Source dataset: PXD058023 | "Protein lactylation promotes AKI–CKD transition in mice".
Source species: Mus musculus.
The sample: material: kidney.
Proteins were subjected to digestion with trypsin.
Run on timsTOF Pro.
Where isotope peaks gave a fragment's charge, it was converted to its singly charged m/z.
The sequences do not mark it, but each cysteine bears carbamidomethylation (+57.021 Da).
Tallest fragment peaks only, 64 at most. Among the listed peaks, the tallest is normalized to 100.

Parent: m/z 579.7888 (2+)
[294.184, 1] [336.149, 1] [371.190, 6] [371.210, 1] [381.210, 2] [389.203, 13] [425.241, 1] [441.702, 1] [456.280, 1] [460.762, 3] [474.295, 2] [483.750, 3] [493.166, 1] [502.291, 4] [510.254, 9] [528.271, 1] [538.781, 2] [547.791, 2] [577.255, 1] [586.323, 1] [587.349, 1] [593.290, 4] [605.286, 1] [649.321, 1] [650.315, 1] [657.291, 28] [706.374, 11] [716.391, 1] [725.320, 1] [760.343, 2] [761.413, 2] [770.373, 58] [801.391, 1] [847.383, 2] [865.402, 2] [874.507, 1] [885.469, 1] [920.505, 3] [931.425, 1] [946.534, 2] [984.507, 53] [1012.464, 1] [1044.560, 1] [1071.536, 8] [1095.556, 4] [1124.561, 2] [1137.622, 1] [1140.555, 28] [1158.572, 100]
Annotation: [(294.18, "y2"), (381.21, "y3"), (510.25, "y4"), (657.29, "y5"), (770.37, "y6"), (984.51, "y7"), (1071.54, "y8"), (389.20, "b3"), (502.29, "b4"), (649.32, "b5"), (865.40, "b7"), (1012.46, "b8"), (593.29, "y5-64"), (706.37, "y6-64"), (920.51, "y7-64"), (483.75, "y7-18(2+)"), (371.19, "b3-18"), (847.38, "b7-18"), (474.30, "a4"), (547.79, "precursor-64(2+)"), (1158.57, "precursor")]
Peptide call: SSK(hib)IM(ox)ESFK, probability 0.90
Theoretical neutral mass: 1157.5638 Da
Precursor error: -0.7 ppm
Explained intensity: 82%
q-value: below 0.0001